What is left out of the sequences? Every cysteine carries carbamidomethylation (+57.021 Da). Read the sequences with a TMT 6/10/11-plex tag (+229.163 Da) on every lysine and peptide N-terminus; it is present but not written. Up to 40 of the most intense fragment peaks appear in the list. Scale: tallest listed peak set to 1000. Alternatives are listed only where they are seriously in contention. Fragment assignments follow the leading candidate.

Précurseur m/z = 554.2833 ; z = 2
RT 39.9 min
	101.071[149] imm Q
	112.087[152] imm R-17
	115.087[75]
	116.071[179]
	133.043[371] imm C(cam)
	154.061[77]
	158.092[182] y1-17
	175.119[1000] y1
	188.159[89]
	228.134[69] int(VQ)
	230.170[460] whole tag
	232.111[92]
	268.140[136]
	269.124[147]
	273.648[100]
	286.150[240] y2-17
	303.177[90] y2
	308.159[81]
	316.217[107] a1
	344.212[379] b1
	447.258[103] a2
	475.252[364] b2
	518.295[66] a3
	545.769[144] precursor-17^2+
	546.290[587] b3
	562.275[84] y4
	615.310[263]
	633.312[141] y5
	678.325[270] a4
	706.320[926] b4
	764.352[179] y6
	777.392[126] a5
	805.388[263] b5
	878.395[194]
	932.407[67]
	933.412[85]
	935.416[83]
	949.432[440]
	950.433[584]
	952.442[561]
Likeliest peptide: NMACVQR
Confidence in the match: 99%
Monoisotopic mass: 1106.5528 Da | Share of listed intensity explained: 66% | Bonds covered: 6 of 6 | Protein match: Transgelin-2 (Tagln2, Q9WVA4) | Residues: 121-127

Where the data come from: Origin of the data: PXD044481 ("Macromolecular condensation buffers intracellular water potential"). Organism of origin: Mus musculus. The sample: material: primary lung fibroblasts; tmt channels: control, hypoosmotic, hyperosmotic, low temperature, high temperature (duplicates) mixed in one run. enzyme=trypsin. Instrument = Q Exactive; fragmentation = HCD.